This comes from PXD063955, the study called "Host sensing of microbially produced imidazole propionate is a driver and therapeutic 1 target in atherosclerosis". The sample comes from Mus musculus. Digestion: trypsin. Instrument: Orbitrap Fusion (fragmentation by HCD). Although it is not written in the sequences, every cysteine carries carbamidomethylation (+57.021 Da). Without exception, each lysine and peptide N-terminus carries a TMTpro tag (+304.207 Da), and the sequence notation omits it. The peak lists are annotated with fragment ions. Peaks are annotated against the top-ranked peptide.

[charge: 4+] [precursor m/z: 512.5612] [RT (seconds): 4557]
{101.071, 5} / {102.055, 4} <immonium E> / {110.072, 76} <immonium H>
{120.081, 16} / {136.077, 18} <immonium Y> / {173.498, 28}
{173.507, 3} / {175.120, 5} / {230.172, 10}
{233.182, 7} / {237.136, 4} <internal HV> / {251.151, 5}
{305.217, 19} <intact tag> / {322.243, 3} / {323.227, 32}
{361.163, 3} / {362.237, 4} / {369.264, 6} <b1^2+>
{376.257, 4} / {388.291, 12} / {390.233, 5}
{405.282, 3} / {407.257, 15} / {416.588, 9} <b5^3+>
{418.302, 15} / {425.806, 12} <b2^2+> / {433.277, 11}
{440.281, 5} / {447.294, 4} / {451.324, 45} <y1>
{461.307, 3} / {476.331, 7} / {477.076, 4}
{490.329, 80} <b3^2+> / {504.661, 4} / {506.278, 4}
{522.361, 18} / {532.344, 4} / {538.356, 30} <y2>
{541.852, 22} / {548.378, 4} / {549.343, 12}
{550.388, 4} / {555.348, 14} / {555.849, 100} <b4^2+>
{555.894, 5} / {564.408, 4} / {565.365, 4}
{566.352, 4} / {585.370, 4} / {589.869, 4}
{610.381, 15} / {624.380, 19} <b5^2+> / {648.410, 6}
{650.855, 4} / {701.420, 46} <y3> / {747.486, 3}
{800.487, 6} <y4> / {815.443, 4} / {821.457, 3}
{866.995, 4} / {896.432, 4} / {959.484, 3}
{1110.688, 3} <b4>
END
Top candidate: KLEMHVYSK (prob. 99%)
Modified residues: only the fixed ones | Formula: C75[13C]21H158N16[15N]6O23S | Error: +1.9 ppm | Intensity explained: 57% | Backbone bonds with an ion: 8 of 8 | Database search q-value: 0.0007 | Stretches of unproven order: none